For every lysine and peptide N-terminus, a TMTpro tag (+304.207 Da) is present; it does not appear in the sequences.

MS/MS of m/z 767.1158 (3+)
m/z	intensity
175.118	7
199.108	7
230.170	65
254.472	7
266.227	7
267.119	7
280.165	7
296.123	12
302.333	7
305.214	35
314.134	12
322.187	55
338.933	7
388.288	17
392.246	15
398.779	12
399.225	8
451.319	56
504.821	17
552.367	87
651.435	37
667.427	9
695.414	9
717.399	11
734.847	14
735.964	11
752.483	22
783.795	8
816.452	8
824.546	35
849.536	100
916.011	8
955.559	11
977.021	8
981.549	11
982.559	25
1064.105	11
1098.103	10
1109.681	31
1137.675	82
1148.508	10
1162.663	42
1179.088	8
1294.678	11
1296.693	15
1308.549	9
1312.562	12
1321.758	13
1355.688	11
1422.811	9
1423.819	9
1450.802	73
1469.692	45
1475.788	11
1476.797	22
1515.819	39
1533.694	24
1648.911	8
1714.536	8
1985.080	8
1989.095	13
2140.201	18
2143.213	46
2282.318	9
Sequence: SKPSEPSEPTVTK - 99%
Calculated mass: 2298.3253 Da
Bond coverage: 10 of 12
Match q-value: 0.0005
Protein: Titin (Ttn, A2ASS6)
Species: Mus musculus
Measured neutral mass: 2298.326 Da
Order not fixed by the main ion series: P3-S4, P6-S7
Labelled peaks:
175.118	7	unknown
199.108	7	internal PT
230.170	65	unknown
254.472	7	unknown
266.227	7	unknown
267.119	7	unknown
280.165	7	unknown
296.123	12	internal PSE-H2O
302.333	7	unknown
305.214	35	intact tag
314.134	12	internal PSE
322.187	55	unknown
338.933	7	unknown
388.288	17	unknown
392.246	15	b1
398.779	12	unknown
399.225	8	internal PTVT
451.319	56	y1
504.821	17	b4(2+)
552.367	87	y2
651.435	37	y3
667.427	9	unknown
695.414	9	unknown
717.399	11	unknown
734.847	14	unknown
735.964	11	unknown
752.483	22	y4
783.795	8	unknown
816.452	8	unknown
824.546	35	b2
849.536	100	y5
916.011	8	b12-H2O(2+)
955.559	11	unknown
977.021	8	unknown
981.549	11	unknown
982.559	25	unknown
1064.105	11	unknown
1098.103	10	unknown
1109.681	31	a5
1137.675	82	b5
1148.508	10	unknown
1162.663	42	y8
1179.088	8	unknown
1294.678	11	unknown
1296.693	15	unknown
1308.549	9	unknown
1312.562	12	unknown
1321.758	13	b7
1355.688	11	unknown
1422.811	9	a8
1423.819	9	a8 13C
1450.802	73	b8
1469.692	45	unknown
1475.788	11	y11
1476.797	22	unknown
1515.819	39	unknown
1533.694	24	unknown
1648.911	8	b10
1714.536	8	unknown
1985.080	8	unknown
1989.095	13	unknown
2140.201	18	unknown
2143.213	46	unknown
2282.318	9	unknown

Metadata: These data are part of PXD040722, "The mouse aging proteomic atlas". The sample comes from Mus musculus. Sample details: strain: C57BL/6J; genotype: wild type; mixed in run: ages 6, 15, 24 and 30 months. The protein sample was treated with trypsin for digestion. Instrument = Orbitrap Fusion Lumos.